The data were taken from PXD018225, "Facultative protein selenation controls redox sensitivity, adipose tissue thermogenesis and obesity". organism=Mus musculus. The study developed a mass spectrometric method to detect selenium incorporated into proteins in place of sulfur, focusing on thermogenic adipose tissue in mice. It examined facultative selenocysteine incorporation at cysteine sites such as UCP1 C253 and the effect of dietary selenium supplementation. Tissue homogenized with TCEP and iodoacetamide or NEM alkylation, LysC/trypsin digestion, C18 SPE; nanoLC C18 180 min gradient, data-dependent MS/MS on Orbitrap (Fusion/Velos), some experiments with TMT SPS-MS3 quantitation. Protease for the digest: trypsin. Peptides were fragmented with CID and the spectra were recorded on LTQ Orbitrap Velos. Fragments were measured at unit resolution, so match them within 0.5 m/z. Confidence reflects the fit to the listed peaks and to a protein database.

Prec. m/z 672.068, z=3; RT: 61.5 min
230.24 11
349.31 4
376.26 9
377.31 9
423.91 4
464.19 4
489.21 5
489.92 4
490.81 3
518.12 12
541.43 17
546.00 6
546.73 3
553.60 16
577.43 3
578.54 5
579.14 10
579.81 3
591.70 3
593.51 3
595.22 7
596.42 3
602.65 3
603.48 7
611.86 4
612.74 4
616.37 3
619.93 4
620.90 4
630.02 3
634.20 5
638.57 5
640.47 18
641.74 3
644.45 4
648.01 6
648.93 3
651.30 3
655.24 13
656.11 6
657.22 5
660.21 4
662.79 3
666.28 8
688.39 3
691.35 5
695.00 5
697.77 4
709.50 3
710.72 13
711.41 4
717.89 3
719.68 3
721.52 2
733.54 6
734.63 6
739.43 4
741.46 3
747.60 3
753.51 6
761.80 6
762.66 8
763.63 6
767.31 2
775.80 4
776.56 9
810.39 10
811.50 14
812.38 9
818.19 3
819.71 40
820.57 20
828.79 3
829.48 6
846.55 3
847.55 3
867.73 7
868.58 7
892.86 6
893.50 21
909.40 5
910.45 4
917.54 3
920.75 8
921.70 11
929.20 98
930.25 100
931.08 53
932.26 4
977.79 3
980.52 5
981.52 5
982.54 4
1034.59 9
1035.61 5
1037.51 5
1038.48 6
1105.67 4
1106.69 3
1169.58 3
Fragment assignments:
| m/z | ion |
|---|---|
| 376.26 | y1 |
| 733.54 | y2 |
| 846.55 | y3 |
| 977.79 | y4 |
| 1034.59 | y5 |
| 1105.67 | y6 |
| 553.60 | y6++ |
| 710.72 | y10++ |
| 819.71 | y12++ |
| 464.19 | b2 |
| 595.22 | b3 |
| 739.43 | b5 |
| 810.39 | b6 |
| 909.40 | b7 |
| 980.52 | b8 |
| 1037.51 | b9 |
| 518.12 | y5++ or y11+++ |
| 596.42 | b3 iso1 |
| 1035.61 | y5 iso1 |
| 1106.69 | y6 iso1 |
Best hit: [TMT6plex]-FSMGSAVAGMLK[TMT6plex]K[TMT6plex] (secure, 99%)
Mods: a TMT 6/10/11-plex tag on the N-terminus, a TMT 6/10/11-plex tag on K12 and a TMT 6/10/11-plex tag on K13
Molecular formula: C82[13C]12H159N18[15N]3O22S2
Calculated mass: 2013.1724 Da
Share of listed intensity explained: 19%
Bond coverage: 11 of 12
Stretches of unproven order: G4-S5